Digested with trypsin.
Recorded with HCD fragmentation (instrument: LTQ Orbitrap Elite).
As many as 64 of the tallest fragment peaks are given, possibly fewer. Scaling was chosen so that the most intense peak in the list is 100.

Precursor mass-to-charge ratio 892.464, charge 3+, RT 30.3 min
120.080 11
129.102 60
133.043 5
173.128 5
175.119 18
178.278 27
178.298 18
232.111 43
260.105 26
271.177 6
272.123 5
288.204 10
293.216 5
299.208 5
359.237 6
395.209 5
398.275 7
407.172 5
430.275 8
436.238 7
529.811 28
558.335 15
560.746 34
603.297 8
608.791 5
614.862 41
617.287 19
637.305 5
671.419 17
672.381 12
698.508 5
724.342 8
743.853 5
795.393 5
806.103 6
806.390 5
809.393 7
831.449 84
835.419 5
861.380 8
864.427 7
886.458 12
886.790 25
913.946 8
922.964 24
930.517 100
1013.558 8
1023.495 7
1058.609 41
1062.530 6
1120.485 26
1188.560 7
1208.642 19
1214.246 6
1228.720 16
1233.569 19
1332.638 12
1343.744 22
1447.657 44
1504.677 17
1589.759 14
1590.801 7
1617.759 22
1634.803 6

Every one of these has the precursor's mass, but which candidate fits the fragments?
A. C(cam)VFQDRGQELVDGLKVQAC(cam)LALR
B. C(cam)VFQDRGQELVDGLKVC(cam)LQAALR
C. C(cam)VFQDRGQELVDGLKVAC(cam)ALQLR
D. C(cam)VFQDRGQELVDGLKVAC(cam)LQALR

Result: B, C(cam)VFQDRGQELVDGLKVC(cam)LQAALR.

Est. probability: 0.99
Identified fragments:
175.119	y(1)
288.204	y(2)
359.237	y(3)
430.275	y(4)
558.335	y(5)
671.419	y(6)
831.449	y(7)
930.517	y(8)
1058.609	y(9)
529.811	y(9)++
1228.720	y(11)
614.862	y(11)++
1343.744	y(12)
672.381	y(12)++
1013.558	y(18)++
1208.642	y(21)++
260.105	b(2)
407.172	b(3)
1120.485	b(9)
560.746	b(9)++
1233.569	b(10)
617.287	b(10)++
1332.638	b(11)
1447.657	b(12)
724.342	b(12)++
1504.677	b(13)
1617.759	b(14)
809.393	b(14)++
922.964	b(16)++
271.177	y(2)-NH3
864.427	b(15)-H2O++
133.043	a(1)
232.111	a(2)
886.458	precursor-H2O+++
886.790	precursor-NH3+++
272.123	int VDG
299.208	int GLK
398.275	int GLKV
120.080	F immonium